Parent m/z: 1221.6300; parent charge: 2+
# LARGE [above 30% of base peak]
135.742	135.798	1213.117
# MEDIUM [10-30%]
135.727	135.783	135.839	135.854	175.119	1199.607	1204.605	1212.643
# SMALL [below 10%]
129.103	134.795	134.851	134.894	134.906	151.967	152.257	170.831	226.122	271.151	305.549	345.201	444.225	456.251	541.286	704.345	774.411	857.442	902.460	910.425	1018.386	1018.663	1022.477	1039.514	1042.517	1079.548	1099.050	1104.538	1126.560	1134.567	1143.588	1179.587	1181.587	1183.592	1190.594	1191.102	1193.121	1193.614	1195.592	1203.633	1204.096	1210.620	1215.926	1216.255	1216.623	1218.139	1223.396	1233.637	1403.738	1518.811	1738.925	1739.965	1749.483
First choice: RNGNVYPTHGLGPIAQYMNLAR
P(correct): 0.99
Calculated monoisotopic mass: 2441.2386 Da; Precursor mass error: +2.8 ppm; Explained intensity: 40%; Bond coverage: 12 of 21; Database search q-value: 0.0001; Protein's organism: Akkermansia muciniphila; Order not fixed by the main ion series: G3-V5, P7-T8, G10-L11, G12-P13, I14-A15, Q16-N19
Fragment assignments:
175.119 y1
1079.548 y9
1233.637 y11
1403.738 y13
1738.925 y16
1143.588 y21²⁺
271.151 b2
541.286 b5
704.345 b6
902.460 b8
1039.514 b9
774.411 b15²⁺
1042.517 b19²⁺
1099.050 b20²⁺
1134.567 b21²⁺
456.251 y4-NH3
1216.623 y11-NH3
1022.477 b9-NH3
1212.643 precursor-H2O²⁺
1213.117 precursor-NH3²⁺

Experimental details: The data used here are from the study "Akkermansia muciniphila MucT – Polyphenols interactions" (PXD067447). The sample was prepared from Akkermansia muciniphila ATCC BAA-835. Conditions of this sample: strain: MucT (ATCC BAA-835); material: cells; medium: basal medium; treatment: vehicle control; time: 21 h. Cleavage enzyme: trypsin. Which instrument and fragmentation? Orbitrap Exploris 480 and HCD.